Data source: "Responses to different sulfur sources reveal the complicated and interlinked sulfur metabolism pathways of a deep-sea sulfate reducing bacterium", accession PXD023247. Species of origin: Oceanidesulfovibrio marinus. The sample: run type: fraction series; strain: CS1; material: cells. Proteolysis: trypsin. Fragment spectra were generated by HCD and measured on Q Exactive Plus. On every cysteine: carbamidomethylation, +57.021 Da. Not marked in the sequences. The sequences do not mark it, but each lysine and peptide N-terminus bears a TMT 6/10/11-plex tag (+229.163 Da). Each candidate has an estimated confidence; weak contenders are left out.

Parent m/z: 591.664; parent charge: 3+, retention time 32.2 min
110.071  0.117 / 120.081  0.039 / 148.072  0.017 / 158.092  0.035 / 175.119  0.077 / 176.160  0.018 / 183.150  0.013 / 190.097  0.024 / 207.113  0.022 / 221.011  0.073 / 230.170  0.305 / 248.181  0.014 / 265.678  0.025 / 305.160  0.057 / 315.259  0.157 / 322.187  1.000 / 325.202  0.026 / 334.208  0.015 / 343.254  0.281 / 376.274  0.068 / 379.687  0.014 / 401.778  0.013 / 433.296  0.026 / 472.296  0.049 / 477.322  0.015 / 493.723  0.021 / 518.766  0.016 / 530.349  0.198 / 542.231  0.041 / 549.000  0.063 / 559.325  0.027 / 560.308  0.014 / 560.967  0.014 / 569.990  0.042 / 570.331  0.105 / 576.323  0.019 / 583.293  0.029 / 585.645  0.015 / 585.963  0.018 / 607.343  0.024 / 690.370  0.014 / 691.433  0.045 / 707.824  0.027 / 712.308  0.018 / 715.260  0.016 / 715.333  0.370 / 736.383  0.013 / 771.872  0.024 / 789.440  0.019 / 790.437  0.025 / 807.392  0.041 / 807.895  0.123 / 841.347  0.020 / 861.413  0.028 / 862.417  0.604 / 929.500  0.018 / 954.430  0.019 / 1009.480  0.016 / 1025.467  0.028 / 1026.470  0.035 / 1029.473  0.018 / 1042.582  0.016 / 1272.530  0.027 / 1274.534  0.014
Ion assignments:
376.274	y1 +K
433.296	y2 +G
530.349	y3 +P
265.678	y3(2+)
334.208	y4(2+) +H
343.254	b1 +I
789.440	b5
929.500	b7-CH4SO
1042.582	b8-CH4SO
315.259	a1
570.331	p-CH4SO(3+)
110.071	imm H
230.170	tag ion
Possible peptides:
1. IGM[Oxidation]ELGM[Oxidation]IHPGK - confident
Mods: oxidation on M3 and oxidation on M7; Intensity explained: 29%; Measured neutral mass: 1771.970 Da; Residues whose order the peaks leave open: G2-L5, G6-I8